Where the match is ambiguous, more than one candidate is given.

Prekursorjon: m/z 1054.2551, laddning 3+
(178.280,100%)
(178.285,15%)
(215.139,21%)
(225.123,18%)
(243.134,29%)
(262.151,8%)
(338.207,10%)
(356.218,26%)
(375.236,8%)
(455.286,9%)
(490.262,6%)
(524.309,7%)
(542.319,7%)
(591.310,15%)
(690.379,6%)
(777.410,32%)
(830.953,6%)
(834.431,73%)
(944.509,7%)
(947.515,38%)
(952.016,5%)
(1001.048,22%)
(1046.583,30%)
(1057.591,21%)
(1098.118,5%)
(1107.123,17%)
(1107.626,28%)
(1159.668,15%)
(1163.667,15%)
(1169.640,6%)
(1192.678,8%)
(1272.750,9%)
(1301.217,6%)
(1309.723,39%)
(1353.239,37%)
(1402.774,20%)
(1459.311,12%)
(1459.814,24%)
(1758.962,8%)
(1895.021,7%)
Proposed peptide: EVIVSPLATEVIHQEDKLIVIGSVTDISR - 65% or EIVVSPLATEVIHQEDKLIVIGSVTDISR - 25%
Observed mass: 3159.743 Da
Peak annotations for the first candidate: {"262.15": "y2", "375.24": "y3", "490.26": "y4", "591.31": "y5", "690.38": "y6", "777.41": "y7", "834.43": "y8", "947.52": "y9", "1046.58": "y10", "1159.67": "y11", "1272.75": "y12", "1107.63": "b20++", "1192.68": "b22++"}

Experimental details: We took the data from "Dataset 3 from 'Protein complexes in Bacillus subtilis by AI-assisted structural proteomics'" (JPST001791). Source species: Bacillus subtilis subsp. subtilis str. 168. Sample details: strain: 168; material: cells, soluble proteome; treatment: in-cell crosslinking with DSSO; extract: crosslinked peptides enriched by cation exchange and size exclusion chromatography. Digestion was done with trypsin. Spectra were acquired on Orbitrap Fusion Lumos.